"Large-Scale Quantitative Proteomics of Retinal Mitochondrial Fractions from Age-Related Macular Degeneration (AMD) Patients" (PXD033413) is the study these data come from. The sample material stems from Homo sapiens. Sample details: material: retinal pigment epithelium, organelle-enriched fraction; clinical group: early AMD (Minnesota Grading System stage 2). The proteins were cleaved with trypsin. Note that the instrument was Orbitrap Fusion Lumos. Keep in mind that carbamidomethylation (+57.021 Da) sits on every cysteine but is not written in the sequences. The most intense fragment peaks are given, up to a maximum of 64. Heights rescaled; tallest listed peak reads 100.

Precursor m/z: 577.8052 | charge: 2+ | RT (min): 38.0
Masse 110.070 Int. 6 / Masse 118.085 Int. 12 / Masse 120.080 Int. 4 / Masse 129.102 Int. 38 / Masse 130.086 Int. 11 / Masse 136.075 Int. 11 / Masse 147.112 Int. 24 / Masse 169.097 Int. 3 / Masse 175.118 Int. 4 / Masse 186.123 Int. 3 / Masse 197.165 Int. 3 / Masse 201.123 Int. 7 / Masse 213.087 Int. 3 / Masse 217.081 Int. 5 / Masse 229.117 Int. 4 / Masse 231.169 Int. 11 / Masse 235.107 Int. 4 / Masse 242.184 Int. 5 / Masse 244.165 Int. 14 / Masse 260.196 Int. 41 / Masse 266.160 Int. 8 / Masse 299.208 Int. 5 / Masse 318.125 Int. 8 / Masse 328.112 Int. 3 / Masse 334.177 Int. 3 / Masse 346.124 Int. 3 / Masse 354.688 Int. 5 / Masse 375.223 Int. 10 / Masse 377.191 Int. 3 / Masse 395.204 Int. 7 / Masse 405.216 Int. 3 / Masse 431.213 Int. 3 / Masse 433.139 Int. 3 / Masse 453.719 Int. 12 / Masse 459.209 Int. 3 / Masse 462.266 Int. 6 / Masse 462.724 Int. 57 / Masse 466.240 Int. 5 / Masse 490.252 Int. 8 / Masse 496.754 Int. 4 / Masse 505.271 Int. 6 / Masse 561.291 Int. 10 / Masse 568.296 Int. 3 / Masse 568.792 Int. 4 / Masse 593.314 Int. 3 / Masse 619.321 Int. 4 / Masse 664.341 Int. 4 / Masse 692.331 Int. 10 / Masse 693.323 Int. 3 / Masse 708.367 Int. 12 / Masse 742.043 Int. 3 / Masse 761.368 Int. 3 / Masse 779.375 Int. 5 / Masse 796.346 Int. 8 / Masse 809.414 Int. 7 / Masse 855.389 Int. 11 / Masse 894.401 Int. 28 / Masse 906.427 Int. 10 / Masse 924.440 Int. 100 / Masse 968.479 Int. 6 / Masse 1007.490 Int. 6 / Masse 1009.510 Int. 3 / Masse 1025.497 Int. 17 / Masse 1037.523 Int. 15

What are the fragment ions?
m/z 924.440: b8+
m/z 462.724: b8++
m/z 1037.523: b9+
m/z 453.719: b8-H2O++
m/z 118.085: y1+
m/z 708.367: b6+
m/z 231.169: y2+
m/z 906.427: b8-H2O+
m/z 266.160: b2+
m/z 201.123: internal DI-CO
m/z 395.204: b3+
m/z 809.414: b7+
m/z 110.070: imm. H
m/z 217.081: internal TD
m/z 354.688: b6++
m/z 466.240: b4+
m/z 568.792: p-H2O++
m/z 229.117: internal DI
m/z 328.112: internal ETD-H2O
m/z 346.124: internal ETD
m/z 459.209: internal IETD
m/z 405.216: b7++
m/z 377.191: b3-H2O+

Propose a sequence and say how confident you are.
KHEAIETDIV
P(correct): 0.99
Other contenders: n/a

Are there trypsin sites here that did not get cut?
Total missed: 1 (after K1).

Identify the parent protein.
Spectrin beta chain, non-erythrocytic 2 (SPTBN2, O15020), residues 466 to 475.

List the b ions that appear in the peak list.
b2, b3, b4, b6, b7, b8 and b9.